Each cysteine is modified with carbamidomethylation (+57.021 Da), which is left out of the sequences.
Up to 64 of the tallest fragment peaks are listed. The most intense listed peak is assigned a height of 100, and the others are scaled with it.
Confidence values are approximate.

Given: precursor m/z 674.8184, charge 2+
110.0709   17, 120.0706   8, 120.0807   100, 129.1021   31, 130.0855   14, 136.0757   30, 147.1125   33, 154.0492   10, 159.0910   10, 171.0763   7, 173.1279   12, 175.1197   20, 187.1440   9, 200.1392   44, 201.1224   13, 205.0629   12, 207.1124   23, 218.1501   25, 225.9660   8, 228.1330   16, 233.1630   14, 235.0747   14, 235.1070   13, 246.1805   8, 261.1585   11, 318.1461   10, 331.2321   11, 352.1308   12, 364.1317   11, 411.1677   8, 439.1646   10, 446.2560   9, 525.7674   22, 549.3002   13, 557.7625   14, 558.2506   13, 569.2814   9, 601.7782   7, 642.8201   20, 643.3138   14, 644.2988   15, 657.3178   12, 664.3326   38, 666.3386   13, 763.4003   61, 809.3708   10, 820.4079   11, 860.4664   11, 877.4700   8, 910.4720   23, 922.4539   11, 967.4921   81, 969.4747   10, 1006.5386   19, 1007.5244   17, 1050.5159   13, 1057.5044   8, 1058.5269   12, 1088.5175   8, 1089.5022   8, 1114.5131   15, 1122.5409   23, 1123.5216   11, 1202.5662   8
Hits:
- FSM[Oxidation]GFVDSMIAK - 99%
Mods: oxidation on M3
Monoisotopic mass: 1347.6203 Da
Error: +1.4 ppm
Matched intensity: 59%
Measured neutral mass: 1347.622 Da
Stretches of unproven order: F1-S2, S8-M9
Fragment ions:
- immonium F, 120.08
- y1-H2O, 129.10
- y1-NH3, 130.09
- y1, 147.11
- y2-H2O, 200.14
- y2-NH3, 201.12
- int(M[Oxidation]G), 205.06
- a2, 207.11
- y2, 218.15
- int(SM[Oxidation]), 235.07
- b2, 235.11
- b3-CH4SO, 318.15
- y3, 331.23
- int(M[Oxidation]GF), 352.13
- b3-H2O, 364.13
- a4, 411.17
- b4, 439.16
- y10-CH4SO++, 525.77
- y5, 549.30
- y10++, 557.76
- p-CH4SO++, 642.82
- y6, 664.33
- y7, 763.40
- y8, 910.47
- y9, 967.49
- y10, 1114.51

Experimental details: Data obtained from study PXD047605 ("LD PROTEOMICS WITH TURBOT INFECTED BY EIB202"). Species of origin: Scophthalmus maximus. Sample conditions: material: liver lipid droplets; time: 48 hours post-injection; treatment: PBS injection (control). Cleaved with trypsin. Instrument: Q Exactive HF (fragmentation by HCD).